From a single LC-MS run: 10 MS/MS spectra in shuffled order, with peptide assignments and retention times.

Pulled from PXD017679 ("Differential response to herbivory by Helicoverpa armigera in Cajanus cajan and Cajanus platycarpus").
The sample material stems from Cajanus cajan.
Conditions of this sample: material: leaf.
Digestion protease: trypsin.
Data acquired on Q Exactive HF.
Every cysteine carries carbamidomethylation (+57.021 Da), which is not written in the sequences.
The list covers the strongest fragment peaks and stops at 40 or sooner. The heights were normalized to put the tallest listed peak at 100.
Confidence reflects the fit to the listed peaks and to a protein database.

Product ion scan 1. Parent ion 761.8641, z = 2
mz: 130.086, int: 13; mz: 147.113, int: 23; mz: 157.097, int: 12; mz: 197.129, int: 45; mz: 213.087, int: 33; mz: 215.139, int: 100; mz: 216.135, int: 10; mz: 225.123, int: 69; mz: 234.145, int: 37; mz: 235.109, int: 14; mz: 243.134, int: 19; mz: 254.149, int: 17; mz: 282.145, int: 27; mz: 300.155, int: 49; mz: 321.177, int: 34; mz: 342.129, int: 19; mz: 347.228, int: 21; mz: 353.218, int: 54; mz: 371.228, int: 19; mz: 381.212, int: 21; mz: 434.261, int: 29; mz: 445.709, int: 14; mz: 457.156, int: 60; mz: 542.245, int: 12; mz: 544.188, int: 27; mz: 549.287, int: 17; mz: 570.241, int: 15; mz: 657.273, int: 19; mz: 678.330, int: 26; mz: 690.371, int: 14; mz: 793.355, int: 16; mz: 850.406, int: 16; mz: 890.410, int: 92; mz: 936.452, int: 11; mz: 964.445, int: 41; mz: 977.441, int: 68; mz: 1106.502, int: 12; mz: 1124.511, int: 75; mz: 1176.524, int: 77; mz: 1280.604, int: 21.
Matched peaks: 147.113 y_1+ +K, 234.145 y_2+ +S, 321.177 y_3+ +S, 434.261 y_4+ +I, 549.287 y_5+ +D, 678.330 y_6+ +E, 793.355 y_7+ +D, 890.410 y_8+ +P, 445.709 y_8++, 977.441 y_9+ +S, 1124.511 y_10+ +F, 1280.604 y_12+ +GV, 243.134 b_2+ +EI, 300.155 b_3+ +G, 130.086 y_1-NH3+, 216.135 y_2-H2O+, 1106.502 y_10-H2O+, 225.123 b_2-H2O+, 282.145 b_3-H2O+, 381.212 b_4-H2O+, 215.139 a_2+, 157.097 internal GV, 213.087 internal PD, 235.109 internal FS, 342.129 internal PDE, 457.156 internal PDED, 570.241 internal PDEDI, 657.273 internal PDEDIS
Proposed peptide: EIGVFSPDEDISSK [firm, 99%]
RT: 67.8 min

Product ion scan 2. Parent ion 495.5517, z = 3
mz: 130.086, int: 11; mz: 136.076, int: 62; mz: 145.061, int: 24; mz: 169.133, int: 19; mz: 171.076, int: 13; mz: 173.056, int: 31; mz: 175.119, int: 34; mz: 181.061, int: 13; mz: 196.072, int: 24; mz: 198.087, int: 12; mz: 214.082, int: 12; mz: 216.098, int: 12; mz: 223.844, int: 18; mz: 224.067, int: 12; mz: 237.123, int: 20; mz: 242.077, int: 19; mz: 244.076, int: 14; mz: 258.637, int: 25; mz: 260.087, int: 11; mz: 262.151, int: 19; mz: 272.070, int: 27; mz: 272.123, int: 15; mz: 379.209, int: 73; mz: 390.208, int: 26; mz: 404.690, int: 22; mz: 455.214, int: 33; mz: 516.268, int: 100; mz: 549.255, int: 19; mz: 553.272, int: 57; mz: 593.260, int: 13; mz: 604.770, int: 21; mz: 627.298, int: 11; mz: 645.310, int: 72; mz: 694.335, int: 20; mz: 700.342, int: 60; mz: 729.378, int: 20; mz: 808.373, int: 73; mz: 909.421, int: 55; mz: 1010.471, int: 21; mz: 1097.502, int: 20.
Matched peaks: 175.119 y_1+ +R, 379.209 y_3+ +GF, 516.268 y_4+ +H, 258.637 y_4++, 645.310 y_5+ +E, 808.373 y_6+ +Y, 404.690 y_6++, 909.421 y_7+ +T, 455.214 y_7++, 1010.471 y_8+ +T, 1097.502 y_9+ +S, 549.255 y_9++, 173.056 b_2+ +DG, 260.087 b_3+ +S, 627.298 y_5-H2O+, 604.770 y_10-NH3++, 242.077 b_3-H2O+, 145.061 a_2+, 198.087 internal SQ-H2O, 216.098 internal SQ, 136.076 Y immonium
Proposed peptide: DGSQSTTYEHGFR [firm, 99%]
RT: 34.1 min

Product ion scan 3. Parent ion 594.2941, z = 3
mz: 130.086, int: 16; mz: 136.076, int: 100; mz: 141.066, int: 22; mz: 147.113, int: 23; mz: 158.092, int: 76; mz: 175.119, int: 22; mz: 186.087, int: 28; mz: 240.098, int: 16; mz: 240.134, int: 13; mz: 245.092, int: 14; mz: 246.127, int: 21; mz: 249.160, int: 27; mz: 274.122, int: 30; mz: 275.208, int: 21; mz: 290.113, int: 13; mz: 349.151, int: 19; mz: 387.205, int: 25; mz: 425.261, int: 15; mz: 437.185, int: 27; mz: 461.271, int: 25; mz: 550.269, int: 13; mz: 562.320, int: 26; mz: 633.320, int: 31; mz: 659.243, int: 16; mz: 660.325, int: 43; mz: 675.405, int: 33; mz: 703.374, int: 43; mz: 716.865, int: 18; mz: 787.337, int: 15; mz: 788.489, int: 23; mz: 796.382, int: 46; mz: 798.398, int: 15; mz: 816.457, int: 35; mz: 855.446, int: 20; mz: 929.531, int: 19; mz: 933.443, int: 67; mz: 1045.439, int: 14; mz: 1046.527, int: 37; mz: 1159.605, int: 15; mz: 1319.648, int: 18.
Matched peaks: 147.113 y_1+ +K, 275.208 y_2+ +K, 461.271 y_4+ +GE, 633.320 y_6+ +GD, 796.382 y_7+ +Y, 933.443 y_8+ +H, 1046.527 y_9+ +I, 1159.605 y_10+ +L, 1319.648 y_11+ +C, 660.325 y_11++, 716.865 y_12++ +I, 798.398 y_13++ +Y, 186.087 b_2+ +NA, 349.151 b_3+ +Y, 130.086 y_1-NH3+, 158.092 a_2+, 246.127 internal IC-CO, 274.122 internal IC, 387.205 internal ICL, 437.185 internal YIC, 550.269 internal YICL, 136.076 Y immonium
Proposed peptide: NAYICLIHYGDGEKK [firm, 99%]
RT: 59.9 min

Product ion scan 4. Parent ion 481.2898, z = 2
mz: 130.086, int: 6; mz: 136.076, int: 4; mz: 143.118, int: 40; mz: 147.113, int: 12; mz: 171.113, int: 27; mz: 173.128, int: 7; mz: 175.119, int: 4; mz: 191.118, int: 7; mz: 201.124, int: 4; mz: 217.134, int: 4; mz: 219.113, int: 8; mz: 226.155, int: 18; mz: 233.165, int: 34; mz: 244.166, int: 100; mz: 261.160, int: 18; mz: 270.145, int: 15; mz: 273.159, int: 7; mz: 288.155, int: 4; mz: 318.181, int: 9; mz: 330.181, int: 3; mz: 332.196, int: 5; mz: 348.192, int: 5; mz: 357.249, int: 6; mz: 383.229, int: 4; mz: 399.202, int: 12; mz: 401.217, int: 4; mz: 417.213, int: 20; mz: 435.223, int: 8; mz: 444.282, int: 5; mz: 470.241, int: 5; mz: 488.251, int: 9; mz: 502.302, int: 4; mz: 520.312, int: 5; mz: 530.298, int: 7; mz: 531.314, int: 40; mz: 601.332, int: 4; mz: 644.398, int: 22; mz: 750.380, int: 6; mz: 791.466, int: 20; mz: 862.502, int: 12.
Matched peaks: 147.113 y_1+ +K, 244.166 y_2+ +P, 357.249 y_3+ +I, 444.282 y_4+ +S, 531.314 y_5+ +S, 644.398 y_6+ +I, 791.466 y_7+ +F, 862.502 y_8+ +A, 171.113 b_2+ +VA, 318.181 b_3+ +F, 130.086 y_1-NH3+, 226.155 y_2-H2O+, 143.118 a_2+, 173.128 internal IS-CO, 191.118 internal AF-CO, 201.124 internal IS, 219.113 internal AF, 233.165 internal FI-CO, 261.160 internal FI, 270.145 internal ISS-H2O, 288.155 internal ISS, 330.181 internal FIS-H2O, 332.196 internal AFI, 348.192 internal FIS, 435.223 internal FISS
Proposed peptide: VAFISSIPK [firm, 99%]
RT: 69.1 min

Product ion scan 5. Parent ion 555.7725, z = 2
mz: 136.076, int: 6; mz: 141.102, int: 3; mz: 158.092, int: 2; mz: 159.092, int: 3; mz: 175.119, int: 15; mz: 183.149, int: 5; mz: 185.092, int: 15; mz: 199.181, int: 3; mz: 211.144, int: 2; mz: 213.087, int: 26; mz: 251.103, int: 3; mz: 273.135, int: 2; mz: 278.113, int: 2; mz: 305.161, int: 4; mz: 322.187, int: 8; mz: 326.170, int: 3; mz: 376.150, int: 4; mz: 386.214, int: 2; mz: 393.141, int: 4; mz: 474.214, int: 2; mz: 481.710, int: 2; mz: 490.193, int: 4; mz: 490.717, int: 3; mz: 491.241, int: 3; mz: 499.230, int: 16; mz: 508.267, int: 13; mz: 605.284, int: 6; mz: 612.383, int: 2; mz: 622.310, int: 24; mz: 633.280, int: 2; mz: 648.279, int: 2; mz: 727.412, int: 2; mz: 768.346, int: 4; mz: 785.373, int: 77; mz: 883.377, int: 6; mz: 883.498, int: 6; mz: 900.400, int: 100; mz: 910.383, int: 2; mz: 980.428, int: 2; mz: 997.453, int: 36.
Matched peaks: 175.119 y_1+ +R, 322.187 y_2+ +F, 508.267 y_3+ +W, 622.310 y_4+ +N, 785.373 y_5+ +Y, 900.400 y_6+ +D, 997.453 y_7+ +P, 499.230 y_7++, 211.144 b_2+ +LP, 326.170 b_3+ +D, 158.092 y_1-NH3+, 305.161 y_2-NH3+, 491.241 y_3-NH3+, 605.284 y_4-NH3+, 768.346 y_5-NH3+, 883.377 y_6-NH3+, 980.428 y_7-NH3+, 490.717 y_7-NH3++, 183.149 a_2+, 185.092 internal PD-CO, 213.087 internal PD, 278.113 internal YN, 376.150 internal PDY, 393.141 internal DYN, 490.193 internal PDYN, 136.076 Y immonium, 159.092 W immonium
Proposed peptide: LPDYNWFR [firm, 99%]
Another precursor seems to contribute: IIGVDLLPNR, charge 2, m/z 555.34; its peaks: 386.214 y_3+, 612.383 y_5+, 727.412 y_6+, 883.498 y_8+
RT: 81.1 min

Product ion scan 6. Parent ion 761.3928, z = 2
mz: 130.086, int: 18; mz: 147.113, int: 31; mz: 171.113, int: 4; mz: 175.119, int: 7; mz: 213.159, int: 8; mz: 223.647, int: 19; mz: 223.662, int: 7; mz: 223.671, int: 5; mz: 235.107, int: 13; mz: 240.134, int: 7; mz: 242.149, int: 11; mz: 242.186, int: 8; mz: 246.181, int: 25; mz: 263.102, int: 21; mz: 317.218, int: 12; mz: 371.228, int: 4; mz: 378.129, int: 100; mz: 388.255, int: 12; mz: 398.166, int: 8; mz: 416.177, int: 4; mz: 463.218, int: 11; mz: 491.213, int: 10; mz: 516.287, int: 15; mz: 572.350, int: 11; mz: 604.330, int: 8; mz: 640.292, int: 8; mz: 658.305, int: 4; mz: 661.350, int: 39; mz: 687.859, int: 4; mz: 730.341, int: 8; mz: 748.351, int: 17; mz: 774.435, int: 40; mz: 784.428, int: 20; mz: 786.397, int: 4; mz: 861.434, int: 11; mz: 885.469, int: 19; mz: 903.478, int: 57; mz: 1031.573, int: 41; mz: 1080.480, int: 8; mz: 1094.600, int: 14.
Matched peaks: 147.113 y_1+ +K, 246.181 y_2+ +V, 317.218 y_3+ +A, 388.255 y_4+ +A, 604.330 y_6+ +SE, 661.350 y_7+ +G, 774.435 y_8+ +L, 903.478 y_9+ +E, 1031.573 y_10+ +K, 516.287 y_10++, 687.859 y_13++ +DDL, 263.102 b_2+ +FD, 378.129 b_3+ +D, 491.213 b_4+ +L, 748.351 b_6+ +KE, 861.434 b_7+ +L, 130.086 y_1-NH3+, 371.228 y_4-NH3+, 885.469 y_9-H2O+, 730.341 b_6-H2O+, 235.107 a_2+, 463.218 a_4+, 171.113 internal LG, 242.149 internal AAV, 242.186 internal LK
Proposed peptide: FDDLKELGSEAAVK [firm, 99%]
RT: 61.4 min

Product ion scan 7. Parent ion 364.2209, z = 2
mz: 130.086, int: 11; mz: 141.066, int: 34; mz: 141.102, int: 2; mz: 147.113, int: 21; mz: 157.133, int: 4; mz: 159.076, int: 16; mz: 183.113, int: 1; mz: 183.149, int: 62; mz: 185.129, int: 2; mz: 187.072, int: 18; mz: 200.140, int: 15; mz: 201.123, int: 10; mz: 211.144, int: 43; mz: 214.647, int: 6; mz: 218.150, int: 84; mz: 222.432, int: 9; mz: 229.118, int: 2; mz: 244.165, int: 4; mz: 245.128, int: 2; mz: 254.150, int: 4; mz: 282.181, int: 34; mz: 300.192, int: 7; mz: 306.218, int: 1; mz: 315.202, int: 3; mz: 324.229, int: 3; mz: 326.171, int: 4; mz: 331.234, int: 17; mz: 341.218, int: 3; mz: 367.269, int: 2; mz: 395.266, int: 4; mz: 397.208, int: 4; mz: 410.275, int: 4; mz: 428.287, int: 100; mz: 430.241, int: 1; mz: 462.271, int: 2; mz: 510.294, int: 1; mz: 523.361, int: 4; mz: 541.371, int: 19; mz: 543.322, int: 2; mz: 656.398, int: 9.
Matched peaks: 147.113 y_1+ +K, 218.150 y_2+ +A, 331.234 y_3+ +I, 428.287 y_4+ +P, 214.647 y_4++, 541.371 y_5+ +I, 656.398 y_6+ +D, 187.072 b_2+ +AD, 397.208 b_4+ +IP, 510.294 b_5+ +I, 130.086 y_1-NH3+, 200.140 y_2-H2O+, 201.123 y_2-NH3+, 410.275 y_4-H2O+, 159.076 a_2+, 157.133 internal IA-CO, 183.149 internal IP-CO, 185.129 internal IA, 211.144 internal IP, 229.118 internal DI, 282.181 internal PIA, 324.229 internal IPI, 326.171 internal DIP, 395.266 internal IPIA
Proposed peptide: ADIPIAK [good, 90%] or DALPIAK [speculative, 10%]
The fragments do not clearly separate these candidates.
RT: 39.9 min

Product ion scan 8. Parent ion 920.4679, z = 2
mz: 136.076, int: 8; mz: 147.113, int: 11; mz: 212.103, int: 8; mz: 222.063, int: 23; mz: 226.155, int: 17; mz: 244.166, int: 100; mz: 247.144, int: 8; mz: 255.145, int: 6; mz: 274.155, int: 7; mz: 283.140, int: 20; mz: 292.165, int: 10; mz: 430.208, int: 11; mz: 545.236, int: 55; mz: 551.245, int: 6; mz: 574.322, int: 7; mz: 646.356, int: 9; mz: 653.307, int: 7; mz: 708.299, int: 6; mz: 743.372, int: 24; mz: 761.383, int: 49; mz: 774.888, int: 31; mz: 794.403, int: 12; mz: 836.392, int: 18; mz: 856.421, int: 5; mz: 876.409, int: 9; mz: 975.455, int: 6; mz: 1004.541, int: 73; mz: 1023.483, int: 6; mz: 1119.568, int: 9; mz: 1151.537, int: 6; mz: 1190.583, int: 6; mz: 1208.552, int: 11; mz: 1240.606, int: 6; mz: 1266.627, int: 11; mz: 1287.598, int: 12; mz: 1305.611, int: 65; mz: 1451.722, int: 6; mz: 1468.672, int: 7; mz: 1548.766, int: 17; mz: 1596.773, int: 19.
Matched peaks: 147.113 y_1+ +K, 244.166 y_2+ +P, 574.322 y_5+ +SKD, 794.403 y_7+ +GY, 1004.541 y_9+ +PL, 1119.568 y_10+ +D, 1451.722 y_14+, 1548.766 y_15+ +P, 774.888 y_15++, 856.421 y_16++ +Y, 292.165 b_2+ +KY, 836.392 b_8+, 1266.627 b_12+, 1596.773 b_15+ +SKD, 226.155 y_2-H2O+, 274.155 b_2-H2O+, 212.103 internal PGG, 283.140 internal PGGA, 430.208 internal PGGAF, 545.236 internal PGGAFD, 646.356 internal PLGYSK, 136.076 Y immonium
Proposed peptide: KYPGGAFDPLGYSKDPK [firm, 99%]
RT: 59.6 min

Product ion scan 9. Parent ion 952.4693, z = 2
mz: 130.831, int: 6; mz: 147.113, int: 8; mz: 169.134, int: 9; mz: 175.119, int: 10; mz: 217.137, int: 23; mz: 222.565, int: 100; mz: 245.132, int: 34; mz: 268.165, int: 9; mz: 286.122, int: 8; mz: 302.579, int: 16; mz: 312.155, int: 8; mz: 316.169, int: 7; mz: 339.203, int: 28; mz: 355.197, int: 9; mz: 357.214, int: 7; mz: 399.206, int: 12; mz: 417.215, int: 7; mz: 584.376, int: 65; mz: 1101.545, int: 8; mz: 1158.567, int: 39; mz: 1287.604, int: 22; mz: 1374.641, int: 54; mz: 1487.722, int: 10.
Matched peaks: 147.113 y_1+ +K, 584.376 y_5+, 1101.545 y_10+, 1158.567 y_11+ +G, 1287.604 y_12+ +E, 1374.641 y_13+ +S, 1487.722 y_14+ +L, 245.132 b_2+ +LM, 316.169 b_3+ +A, 417.215 b_4+ +T, 357.214 y_3-NH3+, 399.206 b_4-H2O+, 217.137 a_2+, 339.203 internal PLQ
Proposed peptide: LMATLSEGGDDETPLQVK [firm, 99%]
RT: 71.4 min

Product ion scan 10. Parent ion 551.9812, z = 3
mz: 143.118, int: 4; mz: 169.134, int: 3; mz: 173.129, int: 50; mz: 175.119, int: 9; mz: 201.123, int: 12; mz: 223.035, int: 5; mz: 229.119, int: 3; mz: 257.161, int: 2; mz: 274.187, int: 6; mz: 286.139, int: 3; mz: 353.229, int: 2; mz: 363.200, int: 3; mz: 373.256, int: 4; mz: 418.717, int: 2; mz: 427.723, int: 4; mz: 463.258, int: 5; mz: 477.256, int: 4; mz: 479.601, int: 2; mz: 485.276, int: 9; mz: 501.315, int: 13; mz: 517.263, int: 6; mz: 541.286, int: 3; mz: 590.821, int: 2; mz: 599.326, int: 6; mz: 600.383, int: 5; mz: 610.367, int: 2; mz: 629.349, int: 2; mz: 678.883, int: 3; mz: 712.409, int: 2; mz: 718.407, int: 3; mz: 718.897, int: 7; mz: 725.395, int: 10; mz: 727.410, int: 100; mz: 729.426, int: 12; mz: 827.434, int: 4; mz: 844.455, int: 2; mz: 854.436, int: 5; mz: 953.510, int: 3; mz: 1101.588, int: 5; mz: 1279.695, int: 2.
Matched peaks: 175.119 y_1+ +R, 274.187 y_2+ +V, 373.256 y_3+ +V, 501.315 y_4+ +Q, 600.383 y_5+ +V, 729.426 y_6+ +E, 844.455 y_7+ +D, 1101.588 y_9+ +KE, 629.349 y_10++ +R, 678.883 y_11++ +V, 727.410 y_12++ +P, 485.276 y_12+++, 201.123 b_2+ +SI, 463.258 b_8++, 257.161 y_2-NH3+, 718.407 y_12-H2O++, 718.897 y_12-NH3++, 173.129 a_2+, 229.119 internal EV, 353.229 internal PVR, 610.367 internal PVRKE, 725.395 internal PVRKED
Proposed peptide: SIPVRKEDEVQVVR [firm, 99%]
RT: 39.9 min